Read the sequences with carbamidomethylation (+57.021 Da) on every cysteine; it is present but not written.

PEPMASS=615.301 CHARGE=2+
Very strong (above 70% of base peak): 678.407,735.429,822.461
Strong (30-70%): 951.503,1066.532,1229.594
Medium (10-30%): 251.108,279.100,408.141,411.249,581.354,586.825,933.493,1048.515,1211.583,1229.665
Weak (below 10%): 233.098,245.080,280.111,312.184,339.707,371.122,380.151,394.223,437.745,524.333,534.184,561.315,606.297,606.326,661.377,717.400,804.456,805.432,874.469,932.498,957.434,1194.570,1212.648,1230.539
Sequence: YDESGPGIVHR, confident
Molecular formula: C53H80N16O18
Calculated monoisotopic mass: 1228.5836 Da
Intensity explained: 78%
Measured neutral mass: 1228.587 Da
Peak identities:
* 411.249 = y3
* 524.333 = y4
* 581.354 = y5
* 678.407 = y6
* 339.707 = y6(2+)
* 735.429 = y7
* 822.461 = y8
* 951.503 = y9
* 1066.532 = y10
* 279.100 = b2
* 408.141 = b3
* 394.223 = y3-NH3
* 661.377 = y6-NH3
* 804.456 = y8-H2O
* 805.432 = y8-NH3
* 933.493 = y9-H2O
* 1048.515 = y10-H2O
* 534.184 = b5-H2O
* 380.151 = a3
* 606.297 = precursor-H2O(2+)
* 1229.594 = precursor
* 245.080 = internal-DE

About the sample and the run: Protein cleavage by trypsin. The spectra were recorded on timsTOF Pro.